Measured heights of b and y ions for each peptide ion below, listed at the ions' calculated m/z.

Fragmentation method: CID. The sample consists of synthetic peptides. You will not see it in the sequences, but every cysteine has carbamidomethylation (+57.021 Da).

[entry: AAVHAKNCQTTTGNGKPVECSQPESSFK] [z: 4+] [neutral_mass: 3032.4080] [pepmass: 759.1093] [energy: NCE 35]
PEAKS
ion 242.150: 2.2 "b3"
ion 284.810: 2.2 "b8+++"
ion 294.181: 3.3 "y2"
ion 327.496: 2.2 "b9+++"
ion 347.674: 3.3 "y6++"
ion 379.209: 12.0 "b4"
ion 381.213: 4.3 "y3"
ion 411.703: 4.3 "y7++"
ion 426.711: 3.3 "b8++"
ion 428.544: 6.5 "b12+++"
ion 447.551: 1.1 "b13+++"
ion 450.246: 12.0 "b5"
ion 455.219: 2.2 "y8++"
ion 468.245: 16.3 "y4"
ion 485.565: 2.2 "b14+++"
ion 490.740: 3.3 "b9++"
ion 504.572: 3.3 "b15+++"
ion 508.245: 1.1 "y13+++"
ion 527.252: 3.3 "y14+++"
ion 535.235: 8.7 "y9++"
ion 541.264: 28.3 "b10++"
ion 547.271: 2.2 "b16+++"
ion 565.267: 7.6 "y15+++"
ion 578.341: 6.5 "b6"
ion 579.621: 9.8 "b17+++"
ion 584.274: 3.3 "y16+++"
ion 591.788: 14.1 "b11++"
ion 597.288: 8.7 "y5"
ion 599.756: 9.8 "y10++"
ion 612.644: 14.1 "b18+++"
ion 617.956: 3.3 "y17+++"
ion 642.312: 16.3 "b12++"
ion 649.290: 7.6 "y11++"
ion 651.639: 12.0 "y18+++"
ion 655.658: 13.0 "b19+++"
ion 670.822: 20.7 "b13++"
ion 685.321: 5.4 "y19+++"
ion 692.384: 9.8 "b7"
ion 694.341: 89.1 "y6"
ion 697.816: 83.7 "y12++"
ion 709.002: 16.3 "b20+++"
ion 727.844: 46.7 "b14++"
ion 738.013: 15.2 "b21+++"
ion 780.699: 20.7 "b22+++"
ion 790.375: 12.0 "y14++"
ion 813.050: 5.4 "b23+++"
ion 820.402: 26.1 "b16++"
ion 822.399: 9.8 "y7"
ion 847.396: 23.9 "y15++"
ion 852.414: 3.3 "b8"
ion 856.064: 13.0 "b24+++"
ion 862.064: 16.3 "y23+++"
ion 868.928: 3.3 "b17++"
ion 875.907: 82.6 "y16++"
ion 885.743: 48.9 "y24+++"
ion 909.431: 17.4 "y8"
ion 914.085: 7.6 "b26+++"
ion 918.463: 14.1 "b18++"
ion 926.431: 100.0 "y17++"
ion 931.429: 76.1 "y25+++"
ion 963.108: 5.4 "b27+++"
ion 964.452: 12.0 "y26+++"
ion 976.955: 78.3 "y18++"
ion 980.473: 8.7 "b9"
ion 982.984: 10.9 "b19++"
ion 988.131: 8.7 "y27+++"
ion 1027.478: 59.8 "y19++"
ion 1062.999: 7.6 "b20++"
ion 1069.462: 18.5 "y9"
ion 1081.521: 8.7 "b10"
ion 1091.508: 6.5 "y20++"
ion 1106.515: 3.3 "b21++"
ion 1170.545: 16.3 "b22++"
ion 1171.523: 7.6 "y21++"
ion 1182.568: 1.1 "b11"
ion 1198.505: 12.0 "y10"
ion 1219.071: 2.2 "b23++"
ion 1228.544: 2.2 "y22++"
ion 1283.616: 4.3 "b12"
ion 1292.592: 1.1 "y23++"
ion 1297.573: 4.3 "y11"
ion 1340.638: 1.1 "b13"
ion 1370.624: 1.1 "b26++"
ion 1394.626: 32.6 "y12"
ion 1396.640: 7.6 "y25++"

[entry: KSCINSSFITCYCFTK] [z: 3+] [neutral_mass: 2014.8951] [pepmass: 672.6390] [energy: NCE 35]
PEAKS
ion 245.128: 2.0 "b4++"
ion 248.160: 8.0 "y2"
ion 278.133: 2.0 "y4++"
ion 345.666: 2.0 "b6++"
ion 359.665: 4.0 "y5++"
ion 376.165: 1.0 "b3"
ion 389.182: 2.0 "b7++"
ion 395.229: 25.0 "y3"
ion 439.680: 13.0 "y6++"
ion 462.716: 12.0 "b8++"
ion 489.249: 7.0 "b4"
ion 490.204: 89.0 "y7++"
ion 519.258: 44.0 "b9++"
ion 546.746: 52.0 "y8++"
ion 555.260: 45.0 "y4"
ion 569.782: 71.0 "b10++"
ion 603.292: 5.0 "b5"
ion 620.280: 20.0 "y9++"
ion 649.797: 26.0 "b11++"
ion 663.797: 51.0 "y10++"
ion 690.324: 5.0 "b6"
ion 707.312: 4.0 "y11++"
ion 718.323: 62.0 "y5"
ion 731.329: 30.0 "b12++"
ion 764.334: 5.0 "y12++"
ion 777.356: 19.0 "b7"
ion 811.344: 35.0 "b13++"
ion 820.876: 5.0 "y13++"
ion 878.354: 92.0 "y6"
ion 884.878: 30.0 "b14++"
ion 900.891: 4.0 "y14++"
ion 924.424: 67.0 "b8"
ion 935.402: 78.0 "b15++"
ion 944.407: 7.0 "y15++"
ion 979.401: 100.0 "y7"
ion 1037.508: 38.0 "b9"
ion 1092.485: 16.0 "y8"
ion 1138.556: 6.0 "b10"
ion 1239.554: 3.0 "y9"

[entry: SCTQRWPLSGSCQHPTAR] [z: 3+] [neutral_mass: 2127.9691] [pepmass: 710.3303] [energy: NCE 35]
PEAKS
ion 246.156: 2.0 "y2"
ion 248.070: 5.0 "b2"
ion 291.161: 5.0 "y5++"
ion 347.204: 5.0 "y3"
ion 349.118: 3.0 "b3"
ion 355.191: 2.0 "y6++"
ion 410.182: 3.0 "b6++"
ion 435.206: 6.0 "y7++"
ion 444.257: 100.0 "y4"
ion 458.708: 12.0 "b7++"
ion 477.176: 1.0 "b4"
ion 478.722: 9.0 "y8++"
ion 507.233: 14.0 "y9++"
ion 515.250: 9.0 "b8++"
ion 550.749: 23.0 "y10++"
ion 558.766: 5.0 "b9++"
ion 581.315: 35.0 "y5"
ion 587.277: 8.0 "b10++"
ion 607.291: 3.0 "y11++"
ion 630.793: 6.0 "b11++"
ion 633.277: 19.0 "b5"
ion 655.817: 36.0 "y12++"
ion 748.857: 9.0 "y13++"
ion 774.838: 6.0 "b13++"
ion 819.357: 32.0 "b6"
ion 826.907: 11.0 "y14++"
ion 843.367: 66.0 "b14++"
ion 869.405: 15.0 "y7"
ion 890.937: 11.0 "y15++"
ion 891.894: 5.0 "b15++"
ion 916.409: 2.0 "b7"
ion 941.460: 49.0 "y16++"
ion 942.417: 23.0 "b16++"
ion 956.437: 11.0 "y8"
ion 977.936: 13.0 "b17++"
ion 1013.458: 22.0 "y9"
ion 1029.493: 22.0 "b8"
ion 1100.490: 26.0 "y10"
ion 1116.526: 11.0 "b9"
ion 1173.547: 5.0 "b10"
ion 1213.574: 2.0 "y11"
ion 1260.579: 3.0 "b11"
ion 1310.627: 3.0 "y12"
ion 1420.610: 3.0 "b12"
ion 1548.668: 6.0 "b13"

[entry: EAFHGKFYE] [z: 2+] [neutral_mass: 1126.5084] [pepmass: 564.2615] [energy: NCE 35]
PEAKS
ion 201.087: 7.3 "b2"
ion 243.111: 1.2 "b4++"
ion 271.622: 3.7 "b5++"
ion 293.647: 4.9 "y4++"
ion 311.124: 29.3 "y2"
ion 335.669: 1.2 "b6++"
ion 390.687: 23.2 "y6++"
ion 458.192: 7.3 "y3"
ion 464.222: 51.2 "y7++"
ion 485.214: 23.2 "b4"
ion 490.735: 39.0 "b8++"
ion 499.740: 53.7 "y8++"
ion 542.236: 100.0 "b5"
ion 586.287: 2.4 "y4"
ion 643.309: 43.9 "y5"
ion 670.331: 13.4 "b6"
ion 780.367: 25.6 "y6"
ion 817.399: 11.0 "b7"
ion 927.436: 8.5 "y7"
ion 980.462: 12.2 "b8"
ion 998.473: 2.4 "y8"